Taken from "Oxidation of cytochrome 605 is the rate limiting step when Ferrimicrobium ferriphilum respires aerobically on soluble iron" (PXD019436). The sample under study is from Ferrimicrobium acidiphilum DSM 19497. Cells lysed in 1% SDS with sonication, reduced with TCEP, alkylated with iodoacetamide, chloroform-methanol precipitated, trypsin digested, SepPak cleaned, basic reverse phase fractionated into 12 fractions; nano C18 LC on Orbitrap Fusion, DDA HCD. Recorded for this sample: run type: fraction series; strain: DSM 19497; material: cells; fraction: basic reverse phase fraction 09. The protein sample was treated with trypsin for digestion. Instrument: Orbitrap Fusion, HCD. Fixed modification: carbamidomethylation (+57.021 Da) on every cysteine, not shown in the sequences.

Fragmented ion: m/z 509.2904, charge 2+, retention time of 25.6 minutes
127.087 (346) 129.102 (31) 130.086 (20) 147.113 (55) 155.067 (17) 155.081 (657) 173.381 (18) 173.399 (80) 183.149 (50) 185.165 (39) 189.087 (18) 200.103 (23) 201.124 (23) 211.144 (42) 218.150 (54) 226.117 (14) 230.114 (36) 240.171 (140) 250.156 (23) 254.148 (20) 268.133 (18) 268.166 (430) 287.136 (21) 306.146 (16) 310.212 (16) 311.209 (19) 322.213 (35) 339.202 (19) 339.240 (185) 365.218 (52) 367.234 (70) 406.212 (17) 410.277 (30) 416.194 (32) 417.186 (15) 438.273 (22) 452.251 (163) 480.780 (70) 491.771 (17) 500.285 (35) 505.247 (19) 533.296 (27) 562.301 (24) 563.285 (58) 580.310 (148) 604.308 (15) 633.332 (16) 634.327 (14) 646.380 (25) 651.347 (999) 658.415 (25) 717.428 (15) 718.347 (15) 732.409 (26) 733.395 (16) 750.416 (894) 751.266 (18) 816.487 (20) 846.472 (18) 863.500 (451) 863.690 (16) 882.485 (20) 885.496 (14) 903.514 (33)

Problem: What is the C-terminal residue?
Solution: That is lysine (K).

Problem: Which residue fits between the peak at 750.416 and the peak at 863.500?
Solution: The gap comes to 113.084. The residue that fits is leucine or isoleucine (L/I), residue mass 113.084.

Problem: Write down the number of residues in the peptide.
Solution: 10 residues long.

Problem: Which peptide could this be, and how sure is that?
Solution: GPLVAQSFAK
Probability: 99%
Not ruled out: none

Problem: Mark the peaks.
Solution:
y6+ 651.347
y7+ 750.416
b2+ 155.081
y8+ 863.500
b3+ 268.166
a2+ 127.087
a4+ 339.240
y4+ 452.251
y5+ 580.310
a3+ 240.171
b4+ 367.234
y9++ 480.780
y5-NH3+ 563.285
y1+ 147.113
y2+ 218.150
y3+ 365.218
internal PL-CO 183.149
internal PL 211.144
p-H2O++ 500.285
y1-H2O+ 129.102
a5+ 410.277
y7-H2O+ 732.409
y5-H2O+ 562.301
b3-H2O+ 250.156
internal AQ 200.103
y2-NH3+ 201.124
b5+ 438.273
internal AQS 287.136
y1-NH3+ 130.086
y8-NH3+ 846.472
y6-H2O+ 633.332
internal SFA 306.146
internal PLV 310.212
y7-NH3+ 733.395

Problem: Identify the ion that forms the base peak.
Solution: Peak m/z 651.347 -> y6+: the last 6 residues (AQSFAK), charge 1+.